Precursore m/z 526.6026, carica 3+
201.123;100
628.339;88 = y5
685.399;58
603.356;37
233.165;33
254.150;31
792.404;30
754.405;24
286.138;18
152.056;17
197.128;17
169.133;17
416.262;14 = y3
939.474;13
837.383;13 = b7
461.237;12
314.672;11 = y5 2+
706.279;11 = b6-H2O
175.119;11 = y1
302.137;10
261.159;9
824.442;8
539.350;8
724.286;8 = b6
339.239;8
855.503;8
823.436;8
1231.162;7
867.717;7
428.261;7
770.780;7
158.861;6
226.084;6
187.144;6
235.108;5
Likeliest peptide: EDVEHNIIPDLQR
Match confidence: probable
Molecular formula: C67H108N20O24
Calculated mass: 1576.7845 Da
Precursor error: +0.9 ppm

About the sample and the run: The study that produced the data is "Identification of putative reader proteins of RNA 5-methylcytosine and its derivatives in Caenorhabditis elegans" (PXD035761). Taxonomy: Caenorhabditis elegans. Sample details: material: whole worm lysate, RNA bait pulldown; time: gravid adult; medium: NGM plates with E. coli HB101. Enzyme: trypsin. The mass spectrometer used for acquisition was Q Exactive. The software merged each recognised isotope cluster into one peak at charge 1.